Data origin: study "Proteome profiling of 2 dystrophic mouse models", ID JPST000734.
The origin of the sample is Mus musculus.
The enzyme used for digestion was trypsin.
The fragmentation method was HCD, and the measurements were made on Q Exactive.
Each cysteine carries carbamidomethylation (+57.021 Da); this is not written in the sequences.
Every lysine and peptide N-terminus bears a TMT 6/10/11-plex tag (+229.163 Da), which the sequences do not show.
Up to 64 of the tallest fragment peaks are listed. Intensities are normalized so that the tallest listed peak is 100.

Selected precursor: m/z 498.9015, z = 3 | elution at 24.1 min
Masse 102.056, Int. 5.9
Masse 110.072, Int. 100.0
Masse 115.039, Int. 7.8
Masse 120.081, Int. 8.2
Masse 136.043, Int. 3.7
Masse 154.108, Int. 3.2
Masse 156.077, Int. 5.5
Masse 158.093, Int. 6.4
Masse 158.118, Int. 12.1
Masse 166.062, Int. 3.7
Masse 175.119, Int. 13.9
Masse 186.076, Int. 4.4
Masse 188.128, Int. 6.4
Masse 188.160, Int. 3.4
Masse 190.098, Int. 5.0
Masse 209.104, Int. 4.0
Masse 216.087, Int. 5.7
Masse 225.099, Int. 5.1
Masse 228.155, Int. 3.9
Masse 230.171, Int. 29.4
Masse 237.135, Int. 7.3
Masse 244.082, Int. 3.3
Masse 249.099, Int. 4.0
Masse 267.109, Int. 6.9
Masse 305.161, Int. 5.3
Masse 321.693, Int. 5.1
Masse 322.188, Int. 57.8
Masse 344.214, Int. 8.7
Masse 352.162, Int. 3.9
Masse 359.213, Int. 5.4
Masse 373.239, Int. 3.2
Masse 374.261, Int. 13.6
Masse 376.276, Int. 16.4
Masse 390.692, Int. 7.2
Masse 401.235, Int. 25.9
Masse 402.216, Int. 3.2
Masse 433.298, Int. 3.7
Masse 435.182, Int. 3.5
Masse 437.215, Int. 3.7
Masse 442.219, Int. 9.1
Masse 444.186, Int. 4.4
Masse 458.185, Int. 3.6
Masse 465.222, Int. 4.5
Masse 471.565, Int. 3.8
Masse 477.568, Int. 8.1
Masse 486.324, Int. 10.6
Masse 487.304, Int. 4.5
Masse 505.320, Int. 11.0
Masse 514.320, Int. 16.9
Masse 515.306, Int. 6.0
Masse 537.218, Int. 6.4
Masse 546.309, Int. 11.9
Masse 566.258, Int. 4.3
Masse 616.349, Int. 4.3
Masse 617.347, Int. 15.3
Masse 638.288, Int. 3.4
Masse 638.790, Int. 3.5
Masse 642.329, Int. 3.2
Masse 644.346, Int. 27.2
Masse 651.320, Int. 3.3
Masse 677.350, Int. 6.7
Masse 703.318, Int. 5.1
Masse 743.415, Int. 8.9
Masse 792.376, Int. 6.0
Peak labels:
mz,ion
102.056,E immonium
110.072,H immonium
120.081,F immonium
158.093,y1-NH3
175.119,y1
230.171,whole tag
249.099,internal-HE-H2O
267.109,internal-HE
305.161,y2-NH3
322.188,y2
344.214,b1
352.162,y5 2+
373.239,a2
401.235,b2
437.215,y3
465.222,b6 2+
486.324,a3
514.320,b3
566.258,y4
677.350,b4
703.318,y5
792.376,b5
Call: NGLM(+31.99)DHEDFR
ID confidence: fairly confident
Modified residues: dioxidation on M4
Theoretical neutral mass: 1493.6772 Da
Mass error: +3.7 ppm
Bonds covered: 9 of 9
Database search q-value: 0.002
From protein: Alpha-actinin-2 (Actn2, Q9JI91)
Neutral mass: 1493.683 Da